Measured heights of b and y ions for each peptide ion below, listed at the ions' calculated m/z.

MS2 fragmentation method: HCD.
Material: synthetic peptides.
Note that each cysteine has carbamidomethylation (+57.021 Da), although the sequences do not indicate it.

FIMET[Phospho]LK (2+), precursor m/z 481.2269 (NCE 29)
BEGIN PEAKS
147.113/0.11 (y1)
260.197/0.12 (y2)
261.160/0.24 (b2)
441.211/0.05 (y3)
570.253/0.06 (y4)
701.294/1.00 (y5)
814.378/0.20 (y6)
END PEAKS

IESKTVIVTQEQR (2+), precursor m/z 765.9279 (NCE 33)
BEGIN PEAKS
175.119/0.12 (y1)
243.134/0.23 (b2)
303.178/0.16 (y2)
330.166/0.10 (b3)
432.220/0.07 (y3)
458.261/0.08 (b4)
559.309/0.19 (b5)
560.279/0.10 (y4)
601.349/0.10 (y10(2+))
644.865/0.18 (y11(2+))
658.377/0.11 (b6)
661.326/0.41 (y5)
709.386/0.05 (y12(2+))
760.395/0.67 (y6)
771.461/0.07 (b7)
870.529/0.04 (b8)
873.479/0.94 (y7)
972.547/0.63 (y8)
1073.595/1.00 (y9)
1201.690/0.07 (y10)
1288.722/0.16 (y11)
END PEAKS

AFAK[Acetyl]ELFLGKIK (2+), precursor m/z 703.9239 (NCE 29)
BEGIN PEAKS
147.113/0.18 (y1)
219.113/0.43 (b2)
260.197/0.19 (y2)
290.150/0.11 (b3)
388.292/0.06 (y3)
445.313/0.32 (y4)
460.255/0.15 (b4)
558.397/0.24 (y5)
559.353/0.44 (y9(2+))
589.298/0.14 (b5)
594.871/1.00 (y10(2+))
668.405/0.36 (y11(2+))
702.382/0.09 (b6)
705.466/0.42 (y6)
818.550/0.50 (y7)
849.451/0.11 (b7)
947.592/0.78 (y8)
962.535/0.11 (b8)
1117.698/0.37 (y9)
1147.651/0.03 (b10)
1188.735/0.55 (y10)
1260.735/0.12 (b11)
END PEAKS

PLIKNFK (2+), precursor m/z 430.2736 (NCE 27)
BEGIN PEAKS
147.113/0.18 (y1)
211.144/0.58 (b2)
294.181/0.07 (y2)
324.228/0.09 (b3)
325.205/0.02 (y5(2+))
357.221/0.01 (b6(2+))
381.747/0.14 (y6(2+))
408.224/0.26 (y3)
452.323/0.03 (b4)
536.319/0.33 (y4)
566.366/0.04 (b5)
649.403/1.00 (y5)
713.434/0.08 (b6)
762.487/0.53 (y6)
END PEAKS